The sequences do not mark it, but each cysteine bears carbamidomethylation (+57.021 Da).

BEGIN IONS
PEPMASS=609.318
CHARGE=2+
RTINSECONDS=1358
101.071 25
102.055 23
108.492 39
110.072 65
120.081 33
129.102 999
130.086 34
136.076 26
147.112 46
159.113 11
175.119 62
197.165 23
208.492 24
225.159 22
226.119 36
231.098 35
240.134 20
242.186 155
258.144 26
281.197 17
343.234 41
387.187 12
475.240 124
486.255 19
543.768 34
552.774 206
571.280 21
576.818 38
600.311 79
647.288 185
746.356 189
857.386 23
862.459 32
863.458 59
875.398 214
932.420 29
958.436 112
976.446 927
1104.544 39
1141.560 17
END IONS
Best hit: IKTEVGDNWR (prob. 0.99)
Monoisotopic mass: 1216.6200 Da | Organism: Homo sapiens | Observed mass: 1216.621 Da | Order not fixed by the main ion series: G6-D7, N8-W9
Peak assignments: 102.06: imm(E), 175.12: y1, 225.16: b2-NH3, 231.10: int(TE), 242.19: b2, 343.23: b3, 387.19: int(TEVG), 475.24: y3, 543.77: y9-H2O++, 552.77: y9++, 600.31: precursor-H2O++, 647.29: y5, 746.36: y6, 857.39: y7-H2O, 875.40: y7, 958.44: y8-H2O, 976.45: y8, 1104.54: y9

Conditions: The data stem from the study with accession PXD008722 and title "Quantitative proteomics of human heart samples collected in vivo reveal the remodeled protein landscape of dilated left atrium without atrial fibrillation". Biological source: Homo sapiens. The proteins underwent trypsin digestion. Setup: Q Exactive, HCD.